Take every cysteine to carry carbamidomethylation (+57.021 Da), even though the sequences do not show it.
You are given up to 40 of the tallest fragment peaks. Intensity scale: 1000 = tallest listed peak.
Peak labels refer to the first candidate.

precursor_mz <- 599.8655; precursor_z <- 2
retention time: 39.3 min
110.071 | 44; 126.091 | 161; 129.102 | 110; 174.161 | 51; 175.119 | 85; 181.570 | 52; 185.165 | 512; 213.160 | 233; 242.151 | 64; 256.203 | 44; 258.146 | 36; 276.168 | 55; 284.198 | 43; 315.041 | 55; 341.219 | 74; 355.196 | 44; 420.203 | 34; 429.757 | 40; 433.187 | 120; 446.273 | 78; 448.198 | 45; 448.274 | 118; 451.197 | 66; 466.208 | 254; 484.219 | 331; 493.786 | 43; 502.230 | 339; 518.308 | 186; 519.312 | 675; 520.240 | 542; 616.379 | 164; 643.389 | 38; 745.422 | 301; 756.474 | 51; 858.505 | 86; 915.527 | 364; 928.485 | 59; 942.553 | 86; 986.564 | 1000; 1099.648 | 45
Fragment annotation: y(1) +R 175.119, y(2) +T 276.168, y(3) +K[Acetyl] 446.273, y(4) +K[Acetyl] 616.379, y(5) +E 745.422, y(6) +L 858.505, y(6)++ 429.757, y(7) +G 915.527, y(8) +A 986.564, y(8)++ 493.786, y(9) +I 1099.648, b(2) +VI 213.160, b(3) +A 284.198, b(4) +G 341.219, a(2) 185.165, a(3) 256.203, int(IAG) 242.151, imm. K(ac)-NH3 126.091
ID: VIAGLEK[Acetyl]K[Acetyl]TR, probability 0.90
Mods: acetylation on K7 and acetylation on K8; Calculated monoisotopic mass: 1197.7081 Da; Precursor mass error: +6.9 ppm; Matched intensity: 50%; Bond coverage: 9 of 9; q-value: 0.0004; Protein's organism: Saccharomyces cerevisiae; Neutral mass: 1197.716 Da; Order not fixed by the main ion series: none

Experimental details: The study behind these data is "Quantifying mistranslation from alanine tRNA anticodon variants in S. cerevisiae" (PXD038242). Taxon: Saccharomyces cerevisiae. Sample conditions: material: cells; medium: medium lacking leucine and uracil. Digestion of the proteins employed trypsin. Spectra from Orbitrap Eclipse, fragmentation method HCD.